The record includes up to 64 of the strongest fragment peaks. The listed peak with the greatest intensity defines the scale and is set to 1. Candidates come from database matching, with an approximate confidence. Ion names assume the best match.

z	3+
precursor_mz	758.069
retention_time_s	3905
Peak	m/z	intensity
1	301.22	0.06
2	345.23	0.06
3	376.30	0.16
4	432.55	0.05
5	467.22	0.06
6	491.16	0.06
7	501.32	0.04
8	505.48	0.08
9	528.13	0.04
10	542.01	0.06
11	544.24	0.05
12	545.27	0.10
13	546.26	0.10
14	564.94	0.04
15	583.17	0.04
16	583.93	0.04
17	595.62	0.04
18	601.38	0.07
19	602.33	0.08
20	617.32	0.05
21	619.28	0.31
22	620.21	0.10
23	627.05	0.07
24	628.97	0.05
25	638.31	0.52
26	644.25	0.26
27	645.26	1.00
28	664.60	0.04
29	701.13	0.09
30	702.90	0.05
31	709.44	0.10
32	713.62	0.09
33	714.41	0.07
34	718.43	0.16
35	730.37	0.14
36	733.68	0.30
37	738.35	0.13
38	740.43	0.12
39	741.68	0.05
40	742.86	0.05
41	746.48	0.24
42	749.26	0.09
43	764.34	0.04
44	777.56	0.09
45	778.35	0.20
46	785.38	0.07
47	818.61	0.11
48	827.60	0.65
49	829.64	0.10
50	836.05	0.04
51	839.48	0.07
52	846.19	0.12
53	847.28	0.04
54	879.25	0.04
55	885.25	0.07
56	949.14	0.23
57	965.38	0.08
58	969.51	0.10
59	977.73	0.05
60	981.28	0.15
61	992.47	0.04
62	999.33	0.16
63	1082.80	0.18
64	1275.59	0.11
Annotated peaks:
mz,ion
301.22,b1
376.30,y1
467.22,b3-98
505.48,y2
542.01,b8^2
545.27,y7^2
602.33,y3-17
619.28,y3
620.21,y3+i
644.25,b4-18
718.43,y4
778.35,b13-98^2 or b12^2
818.61,b13-18^2
827.60,b13^2
949.14,b15^2
969.51,b7
1082.80,b8
Ranking:
1. [TMT6plex]-APS[Phospho]PPPLLTDQQVNEK[TMT6plex], very high
Calculated monoisotopic mass: 2271.1918 Da
Explained intensity: 36%
Bond coverage: 8 of 15
Measured neutral mass: 2271.185 Da

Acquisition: The origin of the sample is Homo sapiens. Sample details: strain: HEK293T; material: cells; extract: phosphopeptide enrichment (Fe-NTA); fraction: 6. Digestion enzyme: trypsin. Recorded with CID fragmentation (instrument: Orbitrap Fusion Lumos). Fragment m/z values are accurate only to about 0.5.